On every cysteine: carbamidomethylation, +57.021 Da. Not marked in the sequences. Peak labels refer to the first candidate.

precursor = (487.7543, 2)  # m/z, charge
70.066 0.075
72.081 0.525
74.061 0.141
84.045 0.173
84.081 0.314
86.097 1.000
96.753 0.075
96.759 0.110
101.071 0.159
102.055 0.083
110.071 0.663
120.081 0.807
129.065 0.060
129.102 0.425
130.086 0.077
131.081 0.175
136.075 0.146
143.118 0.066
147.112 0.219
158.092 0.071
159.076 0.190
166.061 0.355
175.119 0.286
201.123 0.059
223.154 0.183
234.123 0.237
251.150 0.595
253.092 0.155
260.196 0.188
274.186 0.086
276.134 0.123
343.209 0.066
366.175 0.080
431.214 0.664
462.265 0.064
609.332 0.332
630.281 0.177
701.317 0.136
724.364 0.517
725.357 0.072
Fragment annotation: 175.119 is y1 +R | 462.265 is y4 +SVT | 609.332 is y5 +F | 724.364 is y6 +D | 431.214 is y7^2 +H | 251.150 is b2 +LH | 366.175 is b3 +D | 158.092 is y1-17 | 223.154 is a2 | 201.123 is int VT | 253.092 is int HD | 72.081 is imm(V) | 74.061 is imm(T) | 86.097 is imm(L/I) | 110.071 is imm(H) | 120.081 is imm(F)
Candidate: LHDFSVTR, 98%
Formula: C43H67N13O13
Theoretical neutral mass: 973.4981 Da
Precursor error: -4.2 ppm
Explained intensity: 62%
Cleavages seen: 5 of 7
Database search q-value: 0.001
Neutral mass: 973.494 Da

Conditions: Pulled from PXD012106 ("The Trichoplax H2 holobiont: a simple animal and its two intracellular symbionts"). The sample was sourced from Trichoplax sp. H2. Sample details: material: whole animals. Proteins were digested with trypsin. The peptide ions were fragmented by HCD; the mass spectrometer was Q Exactive.